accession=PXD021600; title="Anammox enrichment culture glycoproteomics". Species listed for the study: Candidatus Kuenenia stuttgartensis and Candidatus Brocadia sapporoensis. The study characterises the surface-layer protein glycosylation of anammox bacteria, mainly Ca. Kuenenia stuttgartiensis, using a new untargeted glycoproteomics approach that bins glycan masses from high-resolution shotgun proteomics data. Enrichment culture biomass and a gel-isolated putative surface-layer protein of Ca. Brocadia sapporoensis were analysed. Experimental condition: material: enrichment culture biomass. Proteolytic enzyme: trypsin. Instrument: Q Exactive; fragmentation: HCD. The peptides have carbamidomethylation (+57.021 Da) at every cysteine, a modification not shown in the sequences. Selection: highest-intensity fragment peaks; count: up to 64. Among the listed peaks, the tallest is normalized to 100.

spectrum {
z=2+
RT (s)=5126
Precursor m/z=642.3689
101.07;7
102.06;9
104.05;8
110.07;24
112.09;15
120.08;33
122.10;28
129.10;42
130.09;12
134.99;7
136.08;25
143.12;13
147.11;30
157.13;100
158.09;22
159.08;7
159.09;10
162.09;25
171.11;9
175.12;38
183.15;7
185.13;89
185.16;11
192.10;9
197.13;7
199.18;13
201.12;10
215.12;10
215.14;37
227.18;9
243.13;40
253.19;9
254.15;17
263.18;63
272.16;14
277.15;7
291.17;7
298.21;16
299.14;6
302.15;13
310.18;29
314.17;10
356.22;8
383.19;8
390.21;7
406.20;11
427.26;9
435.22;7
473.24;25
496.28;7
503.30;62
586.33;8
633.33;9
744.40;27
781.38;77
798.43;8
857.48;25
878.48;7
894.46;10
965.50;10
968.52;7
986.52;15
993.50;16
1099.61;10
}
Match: ALLELGTLYYK, very high
PTMs: none
Error: +4.6 ppm
Explained intensity: 41%
Cleavages seen: 8 of 10
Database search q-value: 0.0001
Organism: Kuenenia stuttgartiensis
Order not fixed by the main ion series: A1-L2, G6-T7
Assigned peaks:
- E immonium, 102.06
- y1-H2O, 129.10
- y1-NH3, 130.09
- Y immonium, 136.08
- y1, 147.11
- a2, 157.13
- b2, 185.13
- int. LGT-H2O, 254.15
- int. LGT, 272.16
- b3, 298.21
- y2, 310.18
- int. LLE, 356.22
- b4, 427.26
- int. GTLY, 435.22
- y3, 473.24
- y4, 586.33
- y6, 744.40
- y7, 857.48
- y8-H2O, 968.52
- y8, 986.52
- y9, 1099.61